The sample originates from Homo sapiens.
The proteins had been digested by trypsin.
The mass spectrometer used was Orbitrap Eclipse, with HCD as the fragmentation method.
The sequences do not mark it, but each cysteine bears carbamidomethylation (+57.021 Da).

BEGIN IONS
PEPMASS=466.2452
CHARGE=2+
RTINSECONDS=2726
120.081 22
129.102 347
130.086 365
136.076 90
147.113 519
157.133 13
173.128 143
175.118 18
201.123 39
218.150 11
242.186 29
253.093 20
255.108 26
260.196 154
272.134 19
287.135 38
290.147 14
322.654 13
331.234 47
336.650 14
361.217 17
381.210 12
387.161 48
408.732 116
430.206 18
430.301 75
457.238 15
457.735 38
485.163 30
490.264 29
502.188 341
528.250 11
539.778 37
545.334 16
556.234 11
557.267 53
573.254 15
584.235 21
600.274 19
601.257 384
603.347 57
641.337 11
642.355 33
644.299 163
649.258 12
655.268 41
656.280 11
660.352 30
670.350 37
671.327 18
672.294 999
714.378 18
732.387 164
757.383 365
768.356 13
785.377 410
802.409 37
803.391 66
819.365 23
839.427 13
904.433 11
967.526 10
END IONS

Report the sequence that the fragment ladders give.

In neutral form, the 2+ precursor at m/z 466.2452 has a mass of 930.476 Da.

y series, C-terminal residue first, counted from water plus a proton (19.018):
y1 147.113: +128.095 = K
y2 260.196: +113.083 = L/I
y3 331.234: +71.038 = A
y4 430.301: +99.067 = V
y5 545.334: +115.033 = D
y6 660.352: +115.018 = D
From the last y ion to the whole peptide (MH+): 271.13 = a gap that fits D + R (order open)

b ladder (N-terminus first), start = proton (1.007):
b2 272.134: +271.127 = a gap that fits D + R (order open)
b3 387.161: +115.027 = D
b4 502.188: +115.027 = D
b5 601.257: +99.069 = V
b6 672.294: +71.037 = A
b7 785.377: +113.083 = L/I
Delta mass, final b ion to full peptide (MH+ minus water): 128.10 = K

Result: <271.127>DDVALK, incomplete where a mass is shown. Any L could be I.

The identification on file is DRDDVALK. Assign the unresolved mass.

271.127 = DR (calculated 271.128)
The whole peptide comes to 930.477 Da, against 930.476 measured.

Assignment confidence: 0.99
Ions assigned: 147.113 y1, 260.196 y2, 331.234 y3, 430.301 y4, 545.334 y5, 660.352 y6, 408.732 y7 2+, 272.134 b2, 387.161 b3, 502.188 b4, 601.257 b5, 672.294 b6, 336.650 b6 2+, 785.377 b7, 129.102 y1-H2O, 130.086 y1-NH3, 242.186 y2-H2O, 255.108 b2-NH3, 485.163 b4-NH3, 584.235 b5-NH3, 655.268 b6-NH3, 768.356 b7-NH3, 644.299 a6, 757.383 a7, 457.238 prec-H2O 2+, 457.735 prec-NH3 2+